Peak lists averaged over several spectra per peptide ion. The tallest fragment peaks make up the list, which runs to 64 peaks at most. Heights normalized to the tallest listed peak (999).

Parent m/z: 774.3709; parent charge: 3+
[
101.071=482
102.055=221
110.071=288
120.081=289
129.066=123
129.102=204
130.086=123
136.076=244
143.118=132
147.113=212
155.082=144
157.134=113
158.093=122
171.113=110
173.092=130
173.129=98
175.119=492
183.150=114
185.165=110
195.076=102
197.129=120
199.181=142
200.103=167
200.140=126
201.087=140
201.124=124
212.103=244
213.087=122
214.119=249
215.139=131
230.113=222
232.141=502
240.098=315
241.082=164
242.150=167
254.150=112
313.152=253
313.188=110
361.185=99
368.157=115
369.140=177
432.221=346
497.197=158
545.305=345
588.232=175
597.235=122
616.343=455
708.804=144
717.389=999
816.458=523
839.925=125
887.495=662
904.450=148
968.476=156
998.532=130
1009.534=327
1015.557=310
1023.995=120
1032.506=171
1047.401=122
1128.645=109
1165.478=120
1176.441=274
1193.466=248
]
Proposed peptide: QEQQEQEAAELQAVTAIAEGR with a sodium ion in place of a proton (+21.982 Da); the site is not settled
Confidence: secure, 99%
Identified fragments: y_1 175.119; y_2 232.141; y_3 361.185; y_4 432.221; y_5 545.305; y_6 616.343; y_7 717.389; y_8 816.458; y_9 887.495; y_10 1015.557; y_11 1128.645; y_16++ 839.925; y_17++ 904.450; y_18++ 968.476; y_19++ 1032.506; b_10 1193.466; y_1-NH3 158.093; y_10-NH3 998.532; y_19-NH3++ 1023.995; b_2-H2O 240.098; b_2-NH3 241.082; b_3-H2O 368.157; b_3-NH3 369.140; b_4-NH3 497.197; b_9-NH3 1047.401; b_10-NH3 1176.441; a_1 101.071; a_2 230.113; a_10 1165.478; int AV-CO 143.118; int TA-H2O 155.082; int AV 171.113; int TA 173.092; int VT-CO 173.129; int QA 200.103; int AE 201.087; int VT 201.124; int LQ 242.150; int LQA 313.188; Imm-E 102.055

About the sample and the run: Taxon: Escherichia coli. Tandem mass spectra were obtained by HCD.